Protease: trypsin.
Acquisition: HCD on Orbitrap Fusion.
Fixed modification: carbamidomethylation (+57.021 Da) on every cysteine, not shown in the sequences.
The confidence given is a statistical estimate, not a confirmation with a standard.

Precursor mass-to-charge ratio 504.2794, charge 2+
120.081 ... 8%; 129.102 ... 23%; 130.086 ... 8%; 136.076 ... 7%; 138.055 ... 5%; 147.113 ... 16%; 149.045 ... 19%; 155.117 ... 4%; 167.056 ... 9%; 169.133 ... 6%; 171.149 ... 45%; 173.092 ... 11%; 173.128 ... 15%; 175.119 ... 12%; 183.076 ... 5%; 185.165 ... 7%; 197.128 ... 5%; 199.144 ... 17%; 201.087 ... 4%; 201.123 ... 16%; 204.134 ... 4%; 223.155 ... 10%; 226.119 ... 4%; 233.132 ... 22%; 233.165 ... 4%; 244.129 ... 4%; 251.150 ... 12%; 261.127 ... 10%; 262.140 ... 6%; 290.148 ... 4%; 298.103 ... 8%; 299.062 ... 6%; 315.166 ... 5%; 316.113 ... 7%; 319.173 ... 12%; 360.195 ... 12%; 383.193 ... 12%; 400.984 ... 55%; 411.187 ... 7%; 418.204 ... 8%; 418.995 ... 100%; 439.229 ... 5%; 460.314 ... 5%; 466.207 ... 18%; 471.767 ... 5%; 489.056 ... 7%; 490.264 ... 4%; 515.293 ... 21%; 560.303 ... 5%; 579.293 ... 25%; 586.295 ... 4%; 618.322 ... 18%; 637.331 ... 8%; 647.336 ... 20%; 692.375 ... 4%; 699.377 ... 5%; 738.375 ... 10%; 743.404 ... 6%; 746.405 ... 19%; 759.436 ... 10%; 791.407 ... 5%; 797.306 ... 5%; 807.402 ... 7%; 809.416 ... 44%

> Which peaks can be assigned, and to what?
m/z 147.11: y1
m/z 490.26: y5
m/z 637.33: y6
m/z 319.17: y6 2+
m/z 738.38: y7
m/z 809.42: y8
m/z 199.14: b2
m/z 129.10: y1-H2O
m/z 130.09: y1-NH3
m/z 201.12: y2-NH3
m/z 791.41: y8-H2O
m/z 171.15: a2
m/z 120.08: immonium F

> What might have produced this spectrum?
{"VVATFNSAAK": "high"}

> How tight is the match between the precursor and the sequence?
That is an error of -0.5 ppm, since the calculated m/z is 504.2796.